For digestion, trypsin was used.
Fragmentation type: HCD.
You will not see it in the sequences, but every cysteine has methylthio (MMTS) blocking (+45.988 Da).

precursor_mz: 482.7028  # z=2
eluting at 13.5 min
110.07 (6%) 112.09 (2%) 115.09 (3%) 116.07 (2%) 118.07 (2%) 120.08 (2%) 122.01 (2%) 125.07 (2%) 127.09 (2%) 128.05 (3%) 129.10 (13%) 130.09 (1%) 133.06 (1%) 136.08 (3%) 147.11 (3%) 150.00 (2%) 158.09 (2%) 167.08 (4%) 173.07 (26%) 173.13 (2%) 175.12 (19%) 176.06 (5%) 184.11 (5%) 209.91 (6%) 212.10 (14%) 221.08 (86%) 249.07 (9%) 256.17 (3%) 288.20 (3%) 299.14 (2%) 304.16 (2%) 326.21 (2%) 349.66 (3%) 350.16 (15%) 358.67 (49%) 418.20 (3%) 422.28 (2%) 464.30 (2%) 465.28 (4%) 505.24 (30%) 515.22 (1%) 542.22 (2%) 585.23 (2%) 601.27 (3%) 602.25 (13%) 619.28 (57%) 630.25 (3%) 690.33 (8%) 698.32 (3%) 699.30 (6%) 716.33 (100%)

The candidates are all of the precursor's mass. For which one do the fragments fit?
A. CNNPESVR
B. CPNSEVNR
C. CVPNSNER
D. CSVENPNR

It's C: CVPNSNER. Count the b and y ions that match: 1 for A, 1 for B, 8 for C and 1 for D.

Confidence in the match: 99%
Fragment ions: 112.09: imm R-NH3 | 122.01: a1 | 158.09: y1-NH3 | 175.12: y1 | 184.11: PN-CO internal | 212.10: PN internal | 221.08: a2 | 249.07: b2 | 299.14: PNS internal | 304.16: y2 | 349.66: y6-H2O²⁺ | 350.16: y6-NH3²⁺ | 358.67: y6²⁺ | 418.20: y3 | 505.24: y4 | 542.22: PNSNE internal | 601.27: y5-H2O | 602.25: y5-NH3 | 619.28: y5 | 698.32: y6-H2O | 699.30: y6-NH3 | 716.33: y6